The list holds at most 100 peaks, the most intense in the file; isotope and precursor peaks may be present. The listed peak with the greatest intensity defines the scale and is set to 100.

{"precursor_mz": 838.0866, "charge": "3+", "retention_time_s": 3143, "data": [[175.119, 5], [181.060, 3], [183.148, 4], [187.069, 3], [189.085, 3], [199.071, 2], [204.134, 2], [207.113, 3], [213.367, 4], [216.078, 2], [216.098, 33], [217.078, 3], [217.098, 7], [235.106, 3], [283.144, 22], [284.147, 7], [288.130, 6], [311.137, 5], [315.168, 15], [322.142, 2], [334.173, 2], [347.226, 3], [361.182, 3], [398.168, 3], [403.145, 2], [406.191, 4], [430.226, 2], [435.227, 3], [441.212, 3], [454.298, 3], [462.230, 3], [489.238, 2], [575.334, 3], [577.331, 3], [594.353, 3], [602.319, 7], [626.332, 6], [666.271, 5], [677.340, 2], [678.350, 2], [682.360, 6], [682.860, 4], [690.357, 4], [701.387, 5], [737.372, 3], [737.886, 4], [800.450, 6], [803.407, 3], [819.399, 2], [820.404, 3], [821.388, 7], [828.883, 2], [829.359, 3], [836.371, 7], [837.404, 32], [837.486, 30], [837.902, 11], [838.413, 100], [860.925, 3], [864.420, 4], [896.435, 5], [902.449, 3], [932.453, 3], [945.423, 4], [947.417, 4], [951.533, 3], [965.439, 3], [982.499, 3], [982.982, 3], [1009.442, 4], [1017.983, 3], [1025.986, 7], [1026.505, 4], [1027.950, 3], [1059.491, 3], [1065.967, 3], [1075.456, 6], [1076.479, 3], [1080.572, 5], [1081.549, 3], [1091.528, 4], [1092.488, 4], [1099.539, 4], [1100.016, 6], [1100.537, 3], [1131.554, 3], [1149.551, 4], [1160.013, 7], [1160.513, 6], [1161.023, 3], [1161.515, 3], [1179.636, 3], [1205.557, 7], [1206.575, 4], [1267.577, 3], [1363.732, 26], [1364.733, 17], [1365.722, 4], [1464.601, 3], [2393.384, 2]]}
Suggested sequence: SQVFSTAADNQPSVEIHVLQGER - secure, 99%
Bond coverage: 16 of 22
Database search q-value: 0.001
Neutral mass: 2511.238 Da
Peak identities: 175.119 y1+; 199.071 b2-NH3+; 216.098 b2+; 315.168 b3+; 334.173 internal VFS; 361.182 y3+; 462.230 b4+; 489.238 y4+; 602.319 y5+; 682.360 y12++; 682.860 y12++ iso1; 701.387 y6+; 737.886 y13-NH3++; 803.407 y14++; 860.925 y15++; 896.435 y16++; 951.533 y8+; 982.499 y18++; 1025.986 y19++; 1080.572 y9+; 1099.539 y20++; 1179.636 y10+; 1363.732 y12+; 1364.733 y12+ iso1

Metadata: This one is from Maribacter sp. MAR_2009_72. The sample: strain: MAR_2009_72 (DSM 29384); material: cells; medium: HaHa_100V with 0.3 g/L casamino acids; treatment: galactose; dose: 2 g/L; time: harvest at OD600 0.25. Protease used: trypsin. Instrument: Q Exactive HF; fragmentation: HCD.